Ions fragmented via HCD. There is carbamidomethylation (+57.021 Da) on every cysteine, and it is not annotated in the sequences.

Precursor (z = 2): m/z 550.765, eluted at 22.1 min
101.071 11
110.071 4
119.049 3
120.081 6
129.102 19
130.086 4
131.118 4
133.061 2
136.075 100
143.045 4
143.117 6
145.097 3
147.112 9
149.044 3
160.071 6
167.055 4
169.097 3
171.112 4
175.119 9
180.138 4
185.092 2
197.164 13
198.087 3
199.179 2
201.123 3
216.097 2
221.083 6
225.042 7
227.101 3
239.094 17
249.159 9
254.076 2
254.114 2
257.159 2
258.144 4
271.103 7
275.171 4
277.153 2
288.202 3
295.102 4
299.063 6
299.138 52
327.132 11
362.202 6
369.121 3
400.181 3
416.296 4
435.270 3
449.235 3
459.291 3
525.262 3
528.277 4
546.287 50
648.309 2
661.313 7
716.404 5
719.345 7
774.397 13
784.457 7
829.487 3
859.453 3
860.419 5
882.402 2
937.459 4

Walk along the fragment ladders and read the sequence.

A precursor at m/z 550.765 with charge 2+ means a neutral mass of 1099.515 Da.

The y ladder begins at 19.018 (water plus a proton) and is read from the C-terminus:
y1 147.112: +128.094 = K
y2 275.171: +128.059 = Q
y3 362.202: +87.031 = S
y4 449.235: +87.033 = S
y5 546.287: +97.052 = P
y6 661.313: +115.026 = D
y7 774.397: +113.084 = L/I
y8 937.459: +163.062 = Y
Intact peptide (MH+) less the final y ion: 163.06 = Y

It matches YYLDPSSQK, which is 1099.519 Da by calculation. The masses do not tell L from I, so that choice is not read from the ladders.

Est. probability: 99%
Assigned peaks: 101.071 = Q immonium, 129.102 = y1-H2O, 130.086 = y1-NH3, 136.075 = Y immonium, 147.112 = y1, 185.092 = int. PS, 198.087 = int. SQ-H2O, 216.097 = int. SQ, 249.159 = int. YL-CO, 257.159 = y2-H2O, 258.144 = y2-NH3, 275.171 = y2, 277.153 = int. YL, 299.138 = a2, 327.132 = b2, 362.202 = y3, 400.181 = int. PSSQ, 449.235 = y4, 528.277 = y5-H2O, 546.287 = y5, 661.313 = y6, 774.397 = y7, 937.459 = y8